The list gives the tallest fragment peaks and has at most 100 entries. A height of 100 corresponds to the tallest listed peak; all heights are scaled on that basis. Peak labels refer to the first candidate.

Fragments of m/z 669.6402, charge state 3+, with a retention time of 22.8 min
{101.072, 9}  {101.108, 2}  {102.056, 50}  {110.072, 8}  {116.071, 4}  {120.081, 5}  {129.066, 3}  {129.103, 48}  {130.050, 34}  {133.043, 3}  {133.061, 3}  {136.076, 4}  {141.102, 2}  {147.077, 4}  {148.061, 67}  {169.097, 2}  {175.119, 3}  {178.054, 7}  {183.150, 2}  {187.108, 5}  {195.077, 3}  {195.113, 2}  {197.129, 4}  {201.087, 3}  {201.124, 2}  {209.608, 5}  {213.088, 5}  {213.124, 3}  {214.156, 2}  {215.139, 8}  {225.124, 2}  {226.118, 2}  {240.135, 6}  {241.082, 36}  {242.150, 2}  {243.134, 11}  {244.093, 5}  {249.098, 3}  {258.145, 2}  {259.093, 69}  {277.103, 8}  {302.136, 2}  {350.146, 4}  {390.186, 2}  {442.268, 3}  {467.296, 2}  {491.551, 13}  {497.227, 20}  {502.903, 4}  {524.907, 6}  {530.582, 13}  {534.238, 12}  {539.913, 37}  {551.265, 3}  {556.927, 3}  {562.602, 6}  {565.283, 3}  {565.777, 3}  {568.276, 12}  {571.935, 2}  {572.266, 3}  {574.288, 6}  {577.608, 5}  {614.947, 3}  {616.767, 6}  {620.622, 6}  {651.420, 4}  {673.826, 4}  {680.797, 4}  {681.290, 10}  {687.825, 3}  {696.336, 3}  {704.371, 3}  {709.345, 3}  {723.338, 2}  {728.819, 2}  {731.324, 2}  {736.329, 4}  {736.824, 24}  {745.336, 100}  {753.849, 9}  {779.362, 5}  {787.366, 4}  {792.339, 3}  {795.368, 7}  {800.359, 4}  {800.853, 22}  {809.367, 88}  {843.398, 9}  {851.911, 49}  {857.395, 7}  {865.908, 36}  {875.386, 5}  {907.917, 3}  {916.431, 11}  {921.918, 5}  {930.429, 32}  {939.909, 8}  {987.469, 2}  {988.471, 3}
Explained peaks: 745.336 b_11(2+); 809.367 b_12(2+); 259.093 y_2-18; 148.061 y_1; 102.056 imm E; 865.908 b_13(2+); 130.050 y_1-18; 930.429 b_14(2+); 736.824 b_11-17(2+); 800.853 b_12-17(2+); 243.134 internal LE; 101.072 imm Q; 753.849 y_11(2+); 215.139 internal LE-28; 939.909 y_14(2+); 277.103 y_2; 857.395 b_13-17(2+); 240.135 b_2-18; 921.918 b_14-17(2+); 875.386 y_13(2+); 244.093 internal EN; 736.329 b_11-18(2+); 800.359 b_12-18(2+); 551.265 b_8(2+); 687.825 b_10(2+); 133.043 imm C(cam); 101.108 a_1; 242.150 internal QL; 258.145 b_2; 225.124 internal LE-18; 214.156 internal QL-28; 390.186 y_3
ID: KENERC[Carbamidomethyl]QRC[Carbamidomethyl]IDQLEE
Reliability: secure, 99%
Precursor mass error: +2.1 ppm; Backbone bonds with an ion: 9 of 14; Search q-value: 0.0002

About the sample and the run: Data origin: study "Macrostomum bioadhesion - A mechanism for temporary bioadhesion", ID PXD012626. Taxon: Macrostomum lignano. The sample: strain: DV1; material: tail tissue; extract: deglycosylated. Proteolysis was carried out with Lys-N. The measurements used Q Exactive as the mass spectrometer and HCD for fragmentation.